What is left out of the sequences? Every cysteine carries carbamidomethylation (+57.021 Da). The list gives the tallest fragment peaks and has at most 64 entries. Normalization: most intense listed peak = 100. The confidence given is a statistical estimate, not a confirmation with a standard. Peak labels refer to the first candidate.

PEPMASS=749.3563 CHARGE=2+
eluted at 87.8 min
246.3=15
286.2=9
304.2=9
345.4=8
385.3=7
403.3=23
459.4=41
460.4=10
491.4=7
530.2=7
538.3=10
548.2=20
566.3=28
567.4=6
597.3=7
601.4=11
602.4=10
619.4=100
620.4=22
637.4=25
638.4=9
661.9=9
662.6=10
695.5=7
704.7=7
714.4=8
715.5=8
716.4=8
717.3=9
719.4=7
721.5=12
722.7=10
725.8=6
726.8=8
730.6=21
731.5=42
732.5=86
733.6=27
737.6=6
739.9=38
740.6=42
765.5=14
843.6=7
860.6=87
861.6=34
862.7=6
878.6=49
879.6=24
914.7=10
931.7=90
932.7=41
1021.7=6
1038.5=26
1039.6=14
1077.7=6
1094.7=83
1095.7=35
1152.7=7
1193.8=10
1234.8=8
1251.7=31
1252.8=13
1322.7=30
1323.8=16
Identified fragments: 246.3 -> y2 | 286.2 -> b3-18 | 304.2 -> b3 | 345.4 -> y3 | 385.3 -> b4-18 | 403.3 -> b4 | 459.4 -> y4 | 460.4 -> y4+i | 538.3 -> a5 | 566.3 -> b5 | 567.4 -> b5+i | 597.3 -> y10(2+) | 601.4 -> y5-18 | 619.4 -> y5 | 620.4 -> y5+i | 637.4 -> b6 | 638.4 -> b6+i | 661.9 -> y11(2+) | 714.4 -> y6-18 | 715.5 -> y6-17 | 732.5 -> y6 | 733.6 -> y6+i | 737.6 -> a7 | 739.9 -> precursor-18(2+) | 765.5 -> b7 | 843.6 -> y7-17 | 860.6 -> y7 | 861.6 -> y7+i | 878.6 -> b8 | 879.6 -> b8+i | 914.7 -> y8-17 | 931.7 -> y8 | 932.7 -> y8+i | 1021.7 -> b9-17 | 1038.5 -> b9 | 1039.6 -> b9+i | 1077.7 -> y9-17 | 1094.7 -> y9 | 1095.7 -> y9+i | 1152.7 -> b10 | 1193.8 -> y10 | 1234.8 -> b11-17 | 1251.7 -> b11 | 1252.8 -> b11+i | 1322.7 -> y11 | 1323.8 -> y11+i
Candidate: SSEVYAQLCNVAR via the M+1 peak, probability 85%
Modifications: only the fixed ones
Calculated mass: 1495.7089 Da
Backbone bonds with an ion: 10 of 12
Precursor neutral mass: 1496.698 Da (M+1 peak)
Order taken from the database: A12-R13

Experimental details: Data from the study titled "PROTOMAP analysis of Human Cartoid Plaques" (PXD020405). This one is from Homo sapiens. The sample: material: carotid atherosclerotic plaque tissue; clinical group: carotid atherosclerosis; method: SDS-PAGE in-gel tryptic digest, label-free LC-MS/MS; fraction: gel band 7. Protease for the digest: trypsin. The method of fragmentation was CID. Fragment m/z values are accurate only to about 0.5.